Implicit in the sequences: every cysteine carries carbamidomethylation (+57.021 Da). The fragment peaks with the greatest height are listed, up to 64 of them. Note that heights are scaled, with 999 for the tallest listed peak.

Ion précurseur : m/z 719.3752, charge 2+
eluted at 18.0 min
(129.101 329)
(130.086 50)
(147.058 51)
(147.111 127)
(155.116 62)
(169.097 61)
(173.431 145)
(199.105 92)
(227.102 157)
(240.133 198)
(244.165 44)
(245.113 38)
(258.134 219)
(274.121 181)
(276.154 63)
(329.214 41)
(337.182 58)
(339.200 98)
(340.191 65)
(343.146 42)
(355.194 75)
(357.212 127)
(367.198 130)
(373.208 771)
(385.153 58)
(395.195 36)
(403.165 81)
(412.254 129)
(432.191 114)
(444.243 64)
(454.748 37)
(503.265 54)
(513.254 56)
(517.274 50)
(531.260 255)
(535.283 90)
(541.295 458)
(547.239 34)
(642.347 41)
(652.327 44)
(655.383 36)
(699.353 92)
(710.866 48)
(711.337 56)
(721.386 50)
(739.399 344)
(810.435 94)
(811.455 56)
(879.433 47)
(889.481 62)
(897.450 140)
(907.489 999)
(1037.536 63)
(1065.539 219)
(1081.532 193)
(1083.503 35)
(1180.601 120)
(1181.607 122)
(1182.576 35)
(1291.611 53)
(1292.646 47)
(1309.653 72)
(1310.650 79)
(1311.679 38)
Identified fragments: no assignments
Ranking: no confident match
Neutral mass: 1436.736 Da

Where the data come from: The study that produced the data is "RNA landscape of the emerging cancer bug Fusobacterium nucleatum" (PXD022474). The sample analysed here came from Fusobacterium nucleatum subsp. nucleatum ATCC 23726. Sample conditions: strain: ATCC 23726. Digestion: trypsin. For these measurements the instrument was Orbitrap Fusion and fragmentation was done by HCD.